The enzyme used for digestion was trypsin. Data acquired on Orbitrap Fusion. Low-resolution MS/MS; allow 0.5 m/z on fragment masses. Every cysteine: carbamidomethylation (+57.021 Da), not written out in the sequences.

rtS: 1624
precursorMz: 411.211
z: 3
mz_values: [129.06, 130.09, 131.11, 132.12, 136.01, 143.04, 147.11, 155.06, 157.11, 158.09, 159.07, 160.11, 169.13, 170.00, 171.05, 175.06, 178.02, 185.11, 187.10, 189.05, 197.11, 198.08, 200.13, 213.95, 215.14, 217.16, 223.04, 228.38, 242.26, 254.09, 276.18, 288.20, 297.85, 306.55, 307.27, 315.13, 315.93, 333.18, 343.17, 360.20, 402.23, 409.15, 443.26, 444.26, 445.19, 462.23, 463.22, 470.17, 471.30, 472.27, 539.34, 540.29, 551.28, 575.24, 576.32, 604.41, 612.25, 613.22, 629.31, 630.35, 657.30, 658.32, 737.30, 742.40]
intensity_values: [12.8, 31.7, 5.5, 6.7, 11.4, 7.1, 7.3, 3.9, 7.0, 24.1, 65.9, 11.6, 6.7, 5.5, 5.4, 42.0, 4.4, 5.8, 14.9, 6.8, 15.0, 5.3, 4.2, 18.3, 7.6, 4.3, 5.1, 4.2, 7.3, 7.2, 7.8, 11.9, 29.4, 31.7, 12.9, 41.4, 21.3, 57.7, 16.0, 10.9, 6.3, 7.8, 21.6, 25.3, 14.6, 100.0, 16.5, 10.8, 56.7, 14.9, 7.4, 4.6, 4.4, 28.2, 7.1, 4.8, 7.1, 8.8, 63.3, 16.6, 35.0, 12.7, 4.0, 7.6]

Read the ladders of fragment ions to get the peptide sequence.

The precursor, m/z 411.211 with charge state 3+, has neutral mass 1230.611 Da.

y series, reading in from the C-terminus, initial value water plus a proton (19.018):
y1 175.06: +156.04 = R
y2 276.18: +101.12 = T
y3 333.18: +57.00 = G
y4 462.23: +129.05 = E
y5 575.24: +113.01 = L/I
Gap between the last y ion and the whole peptide (MH+): 656.38 = a gap, left open

Reading the b ions from the N-terminus, with a proton (1.007) as the start:
b? 343.17: +342.16 = possibly R + W
b? 471.30: +128.13 = K/Q
b? 657.30: +186.00 = W

So far the sequence reads (342.16 Da)(K/Q)WLEGTR, with masses in place of the unread parts. Leu and Ile weigh the same, so both are written L.

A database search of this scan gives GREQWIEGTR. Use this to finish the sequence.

342.16 Da is GRE, whose residues add up to 342.165.
Peptide mass: 1230.611 Da (calculated).

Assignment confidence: 99%
Annotation:
y1-H2O	157.11
y1-NH3	158.09
imm W	159.07
y1	175.06
b2-NH3	197.11
y2	276.18
y5++	288.20
a3	315.13
y3	333.18
b3	343.17
a4	443.26
y4-H2O	444.26
y4	462.23
y4 isotope	463.22
b8-NH3++ or b8-H2O++	470.17
b4	471.30
b4 isotope	472.27
y5	575.24
y5 isotope	576.32
b5	657.30
b5 isotope	658.32